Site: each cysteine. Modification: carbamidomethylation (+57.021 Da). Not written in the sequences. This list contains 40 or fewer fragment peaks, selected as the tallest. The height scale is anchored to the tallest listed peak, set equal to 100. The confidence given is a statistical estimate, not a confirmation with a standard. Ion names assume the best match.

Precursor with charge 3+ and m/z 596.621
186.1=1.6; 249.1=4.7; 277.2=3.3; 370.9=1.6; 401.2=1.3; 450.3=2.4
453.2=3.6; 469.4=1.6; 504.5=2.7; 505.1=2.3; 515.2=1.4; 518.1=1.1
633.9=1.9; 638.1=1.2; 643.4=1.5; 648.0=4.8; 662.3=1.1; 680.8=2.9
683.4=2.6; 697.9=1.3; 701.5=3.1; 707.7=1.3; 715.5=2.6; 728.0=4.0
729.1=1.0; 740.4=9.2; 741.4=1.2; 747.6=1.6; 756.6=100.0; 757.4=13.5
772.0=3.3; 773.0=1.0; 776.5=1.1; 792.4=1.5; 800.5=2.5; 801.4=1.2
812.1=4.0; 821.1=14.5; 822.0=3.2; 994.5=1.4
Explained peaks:
701.5	y(6)
800.5	y(7)
648.0	y(11) 2+
728.0	y(12) 2+
756.6	y(13) 2+
821.1	y(14) 2+
277.2	b(2)
715.5	b(12) 2+
772.0	b(13) 2+
683.4	y(6)-H2O
812.1	y(14)-H2O 2+
249.1	a(2)
801.4	y(7) iso1
Proposed peptides:
  FEGCYHGHVDNLLVK: 99%
PTMs: only the fixed ones
Chemical formula: C80H118N22O23S
Share of listed intensity explained: 70%
Protein match: Glutamate-1-semialdehyde 2,1-aminomutase (hemL, Q6MHT9)
Species: Bdellovibrio bacteriovorus
Residues whose order the peaks leave open: Y5-H8, D10-L12, V14-K15

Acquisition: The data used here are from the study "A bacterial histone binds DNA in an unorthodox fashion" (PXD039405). Sample details: organism: Bdellovibrio bacteriovorus; material: cells; extract: sucrose gradient top fraction (soluble cytosolic proteins); method: LTQ Orbitrap Velos, CID, 120 min stepped gradient. Peptides were generated by digestion with trypsin. Fragmentation by CID. MS2 resolution: low (0.5 m/z tolerance).